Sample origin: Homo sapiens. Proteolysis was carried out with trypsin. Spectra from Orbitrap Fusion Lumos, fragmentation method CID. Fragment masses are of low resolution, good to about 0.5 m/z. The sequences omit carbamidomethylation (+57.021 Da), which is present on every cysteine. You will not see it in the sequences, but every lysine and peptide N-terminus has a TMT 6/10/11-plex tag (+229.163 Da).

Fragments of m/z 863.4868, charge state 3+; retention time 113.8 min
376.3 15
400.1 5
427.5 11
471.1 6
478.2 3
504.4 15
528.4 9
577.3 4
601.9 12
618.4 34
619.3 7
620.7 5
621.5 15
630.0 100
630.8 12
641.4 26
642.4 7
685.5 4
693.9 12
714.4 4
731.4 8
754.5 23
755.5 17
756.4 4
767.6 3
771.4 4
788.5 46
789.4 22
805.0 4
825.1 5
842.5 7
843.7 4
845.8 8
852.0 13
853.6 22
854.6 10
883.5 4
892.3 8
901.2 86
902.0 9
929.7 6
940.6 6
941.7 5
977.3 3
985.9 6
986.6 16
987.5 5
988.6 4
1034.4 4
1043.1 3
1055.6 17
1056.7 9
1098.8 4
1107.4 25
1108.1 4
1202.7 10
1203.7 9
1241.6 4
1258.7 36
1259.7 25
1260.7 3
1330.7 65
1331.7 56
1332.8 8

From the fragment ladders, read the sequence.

A precursor at m/z 863.4868 with charge 3+ means a neutral mass of 2587.439 Da.

y ladder as read from the C-terminus, with water plus a proton (19.018) as the base:
y1 376.3: +357.3 = K(+229.16)
y2 504.4: +128.1 = Q
y3 618.4: +114.0 = N
y4 731.4: +113.0 = L/I
y5 788.5: +57.1 = G
y? 1258.7: +470.2 = a gap that may be K(+229.16) + L/I (this step gives no order)
Delta (MH+ - last y): 1329.7 = an open gap

b ions: N-terminus first, starting mass one proton (1.007):
b? 528.4: +527.4 = an open gap
b? 641.4: +113.0 = L/I
b? 754.5: +113.1 = L/I
b? 853.6: +99.1 = V
b? 940.6: +87.0 = S
b? 1055.6: +115.0 = D
b? 1202.7: +147.1 = F
b? 1330.7: +128.0 = Q

So far the sequence reads (527.4 Da)LLVSDFQ(470.2 Da)GLNQK, with masses in place of the unread parts. Mass does not tell L from I, so L stands for either.

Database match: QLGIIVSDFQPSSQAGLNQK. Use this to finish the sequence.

Gap 527.4 -> [+229.1629]-QLG (527.327)
Gap 470.2 -> PSSQA (470.213)
The peptide's calculated mass is 2587.438 Da.

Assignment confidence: confident
Annotation: 376.3 (y(1)) | 504.4 (y(2)) | 618.4 (y(3)) | 731.4 (y(4)) | 788.5 (y(5)) | 1258.7 (y(10)) | 630.0 (y(10) 2+) | 693.9 (y(11) 2+) | 767.6 (y(12) 2+) | 825.1 (y(13) 2+) | 528.4 (b(3)) | 641.4 (b(4)) | 754.5 (b(5)) | 853.6 (b(6)) | 427.5 (b(6) 2+) | 940.6 (b(7)) | 1055.6 (b(8)) | 1202.7 (b(9)) | 601.9 (b(9) 2+) | 1330.7 (b(10)) | 901.2 (b(15) 2+) | 929.7 (b(16) 2+) | 1043.1 (b(18) 2+) | 771.4 (y(5)-NH3) | 842.5 (y(6)-NH3) | 1107.4 (b(19) 2+ or y(19)-H2O 2+) | 619.3 (y(3) isotope) | 642.4 (b(4) isotope) | 789.4 (y(5) isotope) | 843.7 (y(6)-NH3 isotope) | 854.6 (b(6) isotope) | 1056.7 (b(8) isotope) | 1203.7 (b(9) isotope) | 1259.7 (y(10) isotope) | 1331.7 (b(10) isotope)